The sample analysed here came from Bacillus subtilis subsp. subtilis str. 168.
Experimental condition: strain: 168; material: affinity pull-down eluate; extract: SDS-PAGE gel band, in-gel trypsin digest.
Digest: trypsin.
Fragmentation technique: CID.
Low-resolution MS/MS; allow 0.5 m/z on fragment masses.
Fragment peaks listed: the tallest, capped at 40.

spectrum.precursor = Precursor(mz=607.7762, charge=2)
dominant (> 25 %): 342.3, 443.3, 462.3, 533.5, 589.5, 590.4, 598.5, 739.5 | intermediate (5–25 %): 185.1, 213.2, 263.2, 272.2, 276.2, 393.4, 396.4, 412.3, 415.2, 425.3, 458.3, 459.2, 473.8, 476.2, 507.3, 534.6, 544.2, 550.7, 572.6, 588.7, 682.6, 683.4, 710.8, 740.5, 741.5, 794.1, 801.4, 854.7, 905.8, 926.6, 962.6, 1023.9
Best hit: DSSWGGYSVTR
Match confidence: very strong, 99%
PTMs: none
Molecular formula: C52H75N15O19
Monoisotopic mass: 1213.5364 Da
Precursor error: +1.2 ppm
Bonds covered: 5 of 10
Measured neutral mass: 1213.538 Da
Peak assignments:
| m/z | ion |
|---|---|
| 590.4 | b6 |
| 739.5 | y7 |
| 598.5 | precursor-H2O²⁺ |
| 462.3 | y4 |
| 533.5 | b5 |
| 682.6 | y6 |
| 476.2 | b4 |
| 740.5 | y7 13C |
| 276.2 | y2 |
| 458.3 | b4-H2O |
| 272.2 | b3-H2O |
| 534.6 | b5 13C |
| 185.1 | b2-H2O |